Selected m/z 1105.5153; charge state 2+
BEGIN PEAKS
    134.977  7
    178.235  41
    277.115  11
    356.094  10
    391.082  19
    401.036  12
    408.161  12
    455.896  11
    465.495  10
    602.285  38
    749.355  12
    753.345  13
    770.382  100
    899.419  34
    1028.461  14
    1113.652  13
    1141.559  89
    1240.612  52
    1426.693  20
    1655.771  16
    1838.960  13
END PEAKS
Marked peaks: y7 (770.38); y8 (899.42); y9 (1028.46); y10 (1141.56); y11 (1240.61); y12 (1426.69); y14 (1655.77); b3 (408.16); y7-NH3 (753.35)
Interpretation: MFEFTQWVLEEPGPENTR
Chance of being right: 90%
PTMs: none | Molecular formula: C100H144N24O31S | Calculated mass: 2209.0150 Da | Mass error: +0.5 ppm | Share of listed intensity explained: 64% | Backbone bonds with an ion: 8 of 17 | Order taken from the database: M1-E3, T5-Q6, P12-R18

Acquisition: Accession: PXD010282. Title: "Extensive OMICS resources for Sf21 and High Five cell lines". The study's record names Spodoptera frugiperda and Trichoplusia ni. Sample conditions: strain: High Five; material: cells; extract: tryptic peptides, high pH reversed-phase prefractionated; method: MaxQuant Andromeda peak list, HCD FTMS. For digestion, trypsin was used. Fragments with a clear isotope pattern were recalculated as singly charged ions.